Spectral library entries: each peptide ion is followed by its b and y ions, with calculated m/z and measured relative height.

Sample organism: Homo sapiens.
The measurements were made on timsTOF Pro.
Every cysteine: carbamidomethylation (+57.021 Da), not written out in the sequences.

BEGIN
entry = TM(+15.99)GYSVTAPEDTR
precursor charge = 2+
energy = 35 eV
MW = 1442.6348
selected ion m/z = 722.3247
#M/Z  Int.  Ion
556.207  669  b5
617.289  999  y5
688.326  726  y6
789.374  773  y7
975.474  547  y9
1195.559  716  y11
END

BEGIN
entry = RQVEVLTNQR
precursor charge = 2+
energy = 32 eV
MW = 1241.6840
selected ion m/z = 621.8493
#M/Z  Int.  Ion
417.220  789  y3
513.278  646  b4
518.268  586  y4
612.346  774  b5
631.352  661  y5
725.430  819  b6
730.421  781  y6
826.478  901  b7
859.463  849  y7
940.521  639  b8
958.532  496  y8
1068.580  999  b9
1086.590  841  y9
END

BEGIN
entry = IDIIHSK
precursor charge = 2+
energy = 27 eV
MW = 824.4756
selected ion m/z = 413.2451
#M/Z  Int.  Ion
229.118  859  b2
234.145  809  y2
371.204  390  y3
484.288  999  y4
597.372  544  y5
712.399  589  y6
END

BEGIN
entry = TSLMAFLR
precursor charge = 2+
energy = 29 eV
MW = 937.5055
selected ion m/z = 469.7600
#M/Z  Int.  Ion
288.203  565  y2
435.271  936  y3
506.309  691  y4
637.349  999  y5
750.433  845  y6
837.465  388  y7
END

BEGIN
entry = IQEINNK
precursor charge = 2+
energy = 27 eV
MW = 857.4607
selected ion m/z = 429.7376
#M/Z  Int.  Ion
261.156  612  y2
371.193  691  b3
375.199  920  y3
488.283  999  y4
617.325  338  y5
745.384  407  y6
END

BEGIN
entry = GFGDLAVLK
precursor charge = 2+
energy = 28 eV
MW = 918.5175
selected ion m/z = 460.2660
#M/Z  Int.  Ion
262.119  999  b3
359.265  879  y3
430.302  556  y4
490.230  413  b5
543.386  593  y5
561.267  518  b6
658.413  533  y6
715.435  931  y7
862.503  849  y8
END